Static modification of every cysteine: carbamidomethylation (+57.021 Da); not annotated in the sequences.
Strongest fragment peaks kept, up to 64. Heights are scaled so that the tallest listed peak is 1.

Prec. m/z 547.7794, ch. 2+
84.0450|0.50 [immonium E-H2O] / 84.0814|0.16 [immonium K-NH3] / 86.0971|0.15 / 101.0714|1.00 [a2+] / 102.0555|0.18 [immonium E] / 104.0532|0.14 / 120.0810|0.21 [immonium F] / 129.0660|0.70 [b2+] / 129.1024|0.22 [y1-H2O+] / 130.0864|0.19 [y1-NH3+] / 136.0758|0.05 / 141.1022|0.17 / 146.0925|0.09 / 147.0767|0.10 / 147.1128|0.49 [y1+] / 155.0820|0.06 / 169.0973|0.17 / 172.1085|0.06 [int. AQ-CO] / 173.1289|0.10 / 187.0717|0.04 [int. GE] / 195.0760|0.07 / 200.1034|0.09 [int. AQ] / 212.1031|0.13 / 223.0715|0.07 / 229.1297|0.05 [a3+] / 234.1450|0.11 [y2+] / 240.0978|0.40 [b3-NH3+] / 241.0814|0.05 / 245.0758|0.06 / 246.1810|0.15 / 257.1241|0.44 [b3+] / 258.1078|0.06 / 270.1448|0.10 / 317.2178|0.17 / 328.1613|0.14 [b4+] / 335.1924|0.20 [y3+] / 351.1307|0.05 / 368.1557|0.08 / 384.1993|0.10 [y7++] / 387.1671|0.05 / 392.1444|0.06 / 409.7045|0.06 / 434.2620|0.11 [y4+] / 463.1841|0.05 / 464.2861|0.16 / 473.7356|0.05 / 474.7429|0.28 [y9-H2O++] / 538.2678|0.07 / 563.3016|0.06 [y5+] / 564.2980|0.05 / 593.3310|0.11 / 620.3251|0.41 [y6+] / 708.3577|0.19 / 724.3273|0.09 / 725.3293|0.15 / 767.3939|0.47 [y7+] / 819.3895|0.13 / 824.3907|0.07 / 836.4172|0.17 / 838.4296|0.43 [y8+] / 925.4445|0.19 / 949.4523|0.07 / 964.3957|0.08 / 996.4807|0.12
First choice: GAQAFGEVTSK
Match probability: 99%
Molecular formula: C47H75N13O17
Calculated monoisotopic mass: 1093.5404 Da
Precursor error: +3.5 ppm
Backbone bonds with an ion: 9 of 10
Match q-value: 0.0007
From protein: Protein translocase subunit SecD (secD, A0ABX6EH91)
Protein positions: 283-293
Neutral mass: 1093.544 Da
Order taken from the database: G1-A2
Further peaks fit a co-eluting peptide: EQQDEFAVK (2+), giving y2+ 246.1810, b2+ 258.1078, y3+ 317.2178, y4+ 464.2861, y5+ 593.3310, y6+ 708.3577, y7+ 836.4172

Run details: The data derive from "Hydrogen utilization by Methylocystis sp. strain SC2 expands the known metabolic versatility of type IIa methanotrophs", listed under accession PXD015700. The sample was taken from Methylocystis hydrogenophila. Sample conditions: strain: SC2; material: cells. Cleavage enzyme: trypsin. The instrument used was Q Exactive.